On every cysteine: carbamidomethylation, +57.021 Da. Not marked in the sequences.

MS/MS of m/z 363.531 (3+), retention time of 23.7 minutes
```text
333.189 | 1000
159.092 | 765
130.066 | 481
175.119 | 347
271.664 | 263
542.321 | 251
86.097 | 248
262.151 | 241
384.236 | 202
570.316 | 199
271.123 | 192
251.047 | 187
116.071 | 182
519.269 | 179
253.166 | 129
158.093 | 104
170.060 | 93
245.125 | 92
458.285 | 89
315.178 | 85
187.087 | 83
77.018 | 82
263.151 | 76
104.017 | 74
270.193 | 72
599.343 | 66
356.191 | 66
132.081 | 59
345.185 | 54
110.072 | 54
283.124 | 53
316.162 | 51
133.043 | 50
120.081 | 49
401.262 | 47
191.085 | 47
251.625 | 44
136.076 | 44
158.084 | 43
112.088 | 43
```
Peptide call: LRNWWASR, 99%
Monoisotopic mass: 1087.5675 Da | From protein: Uncharacterized protein (NITINOP_1862, A0A0S4KYS0) | Residues: 175-182 | Species: Candidatus Nitrospira | Neutral mass: 1087.571 Da | Residues the ladder does not order: L1-R2
Annotation: 333.189 y3; 159.092 imm(W); 175.119 y1; 542.321 a4; 86.097 imm(L/I); 262.151 y2; 384.236 b3; 570.316 b4; 519.269 y4; 253.166 b2-NH3; 158.093 y1-NH3; 245.125 y2-NH3; 315.178 y3-H2O; 270.193 b2; 316.162 y3-NH3; 251.625 y4-NH3^2+; 112.088 imm(R-NH3)

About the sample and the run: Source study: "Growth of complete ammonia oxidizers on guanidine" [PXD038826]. The analysed material came from Candidatus Nitrospira inopinata. Proteomics of the comammox bacterium Nitrospira inopinata grown on guanidine or ammonium as sole substrate. The design compares protein expression between the two substrate treatments, with replicate cultures. The proteins had been digested by trypsin. Data were collected with HCD fragmentation on Q Exactive HF.